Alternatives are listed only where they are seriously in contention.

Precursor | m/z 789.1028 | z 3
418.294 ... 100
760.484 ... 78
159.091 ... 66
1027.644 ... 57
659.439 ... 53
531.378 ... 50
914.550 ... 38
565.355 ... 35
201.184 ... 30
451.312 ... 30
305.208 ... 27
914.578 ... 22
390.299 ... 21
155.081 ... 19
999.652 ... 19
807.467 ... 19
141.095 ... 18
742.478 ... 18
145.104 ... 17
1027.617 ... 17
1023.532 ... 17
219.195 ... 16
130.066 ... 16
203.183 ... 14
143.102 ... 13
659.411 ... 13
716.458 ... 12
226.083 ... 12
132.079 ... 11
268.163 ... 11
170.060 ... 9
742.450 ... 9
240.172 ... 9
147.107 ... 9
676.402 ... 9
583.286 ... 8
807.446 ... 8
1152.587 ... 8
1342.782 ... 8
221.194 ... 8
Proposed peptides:
#1 (+304.21)-IIQTPGLWESENQNK(+304.21) - 0.99
Chemical formula: C91[13C]14H169N27[15N]2O32; Calculated monoisotopic mass: 2364.2899 Da; Precursor mass error: -1.4 ppm; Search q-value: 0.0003; Protein match: Ras-related protein Rab-18 (Rab18, P35293); Position in protein: 169-183; Observed mass: 2364.287 Da
Fragment ions:
PG internal 155.08
Imm-W 159.09
PGL internal 268.16
a1 390.30
b1 418.29
y1 451.31
b2 531.38
y2 565.36
PGLWE internal 583.29
b3 659.44
y3-NH3 676.40
b4-H2O 742.48
b4 760.48
y4 807.47
b6 914.55
a7 999.65
y6 1023.53
b7 1027.64
y7 1152.59
b9 1342.78

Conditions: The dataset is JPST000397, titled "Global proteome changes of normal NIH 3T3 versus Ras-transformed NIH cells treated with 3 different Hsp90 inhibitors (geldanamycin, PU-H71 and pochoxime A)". Organism: Mus musculus. Sample details: material: cultured fibroblast cells; time: 24 h treatment; medium: DMEM with 10% fetal bovine serum; mixed in run: normal NIH-3T3 and Ras-transformed NIH-3T3 cells treated with vehicle (DMSO), geldanamycin, PU-H71 or pochoxime A. The protein sample was treated with trypsin for digestion. The mass spectrometer was TripleTOF 5600.